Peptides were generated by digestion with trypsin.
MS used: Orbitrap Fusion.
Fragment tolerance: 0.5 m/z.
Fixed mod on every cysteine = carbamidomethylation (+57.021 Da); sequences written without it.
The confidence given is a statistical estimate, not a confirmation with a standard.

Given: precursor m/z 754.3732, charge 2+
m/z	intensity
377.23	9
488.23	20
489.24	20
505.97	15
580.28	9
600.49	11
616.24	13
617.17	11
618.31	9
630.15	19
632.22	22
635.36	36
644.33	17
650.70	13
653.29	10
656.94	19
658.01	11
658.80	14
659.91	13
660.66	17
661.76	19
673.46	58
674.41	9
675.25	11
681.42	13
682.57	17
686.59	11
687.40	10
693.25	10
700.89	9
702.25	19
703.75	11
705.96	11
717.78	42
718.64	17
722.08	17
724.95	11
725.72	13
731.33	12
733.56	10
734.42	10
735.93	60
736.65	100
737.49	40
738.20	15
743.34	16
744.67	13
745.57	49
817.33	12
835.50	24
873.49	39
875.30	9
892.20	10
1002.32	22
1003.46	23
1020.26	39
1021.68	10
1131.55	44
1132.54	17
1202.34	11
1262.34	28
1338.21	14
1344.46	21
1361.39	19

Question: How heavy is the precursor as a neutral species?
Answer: M = (m/z − 1.00728) × 2 = 1506.732 Da.

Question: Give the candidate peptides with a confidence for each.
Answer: FTQEEISGQNQVK
Reliability: 99%
Alternative assignments: none close

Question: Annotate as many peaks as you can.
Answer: 616.24 y5 | 673.46 y6 | 873.49 y8 | 1131.55 y10 | 377.23 b3 | 635.36 b5 | 835.50 b7 | 892.20 b8 | 1020.26 b9 | 1262.34 b11 | 743.34 y7-NH3 | 489.24 b4-NH3 | 731.33 b6-NH3 | 817.33 b7-H2O | 875.30 b8-NH3 | 1003.46 b9-NH3 | 488.23 y4 or b4-H2O | 1002.32 y9 or b9-H2O | 745.57 parent-H2O++ | 674.41 y6 13C | 1132.54 y10 13C

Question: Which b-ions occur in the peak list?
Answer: b3, b5, b7, b8, b9 and b11.

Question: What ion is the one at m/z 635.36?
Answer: m/z 635.36 is identified as b5, representing the first 5 residues (FTQEE), charge 1+.

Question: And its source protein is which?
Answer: PUA domain-containing protein (KP509_10G050300, A0A8T2U4R0), residues 5 to 17.

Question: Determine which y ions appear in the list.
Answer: y5, y6, y8 and y10.